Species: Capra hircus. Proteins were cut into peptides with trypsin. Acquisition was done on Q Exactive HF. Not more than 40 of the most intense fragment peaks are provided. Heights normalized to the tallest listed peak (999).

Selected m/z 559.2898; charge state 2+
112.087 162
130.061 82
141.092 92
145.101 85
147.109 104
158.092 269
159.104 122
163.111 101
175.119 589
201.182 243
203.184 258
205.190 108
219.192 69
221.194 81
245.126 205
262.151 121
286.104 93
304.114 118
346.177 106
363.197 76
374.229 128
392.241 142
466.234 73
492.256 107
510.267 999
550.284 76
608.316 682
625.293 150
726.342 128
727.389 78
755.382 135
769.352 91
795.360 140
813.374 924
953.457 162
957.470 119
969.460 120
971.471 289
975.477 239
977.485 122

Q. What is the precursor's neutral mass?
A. 1116.565 Da = 2 × (m/z − 1.00728).

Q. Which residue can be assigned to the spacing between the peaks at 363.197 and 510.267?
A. The gap is 147.070, which matches phenylalanine (F), residue mass 147.068.

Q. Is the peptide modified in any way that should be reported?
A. Yes, specifically an iTRAQ 8-plex tag on the N-terminus.

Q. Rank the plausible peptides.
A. (+304.21)-STDFTSR
Match confidence: 99%
Not ruled out: none in contention

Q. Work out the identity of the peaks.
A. {"112.087": "Imm-R-17", "158.092": "y1-17", "175.119": "y1", "245.126": "y2-17", "262.151": "y2", "363.197": "y3", "392.241": "b1", "492.256": "y4-18", "510.267": "y4", "550.284": "precursor-18(2+)", "608.316": "b3", "625.293": "y5", "726.342": "y6", "727.389": "a4", "755.382": "b4"}

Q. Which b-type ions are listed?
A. b1, b3 and b4.

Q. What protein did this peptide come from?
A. ATP-dependent RNA helicase DHX15 (DHX15, A0A452G744), residues 677 to 683; number of other genes with the same peptide: 1.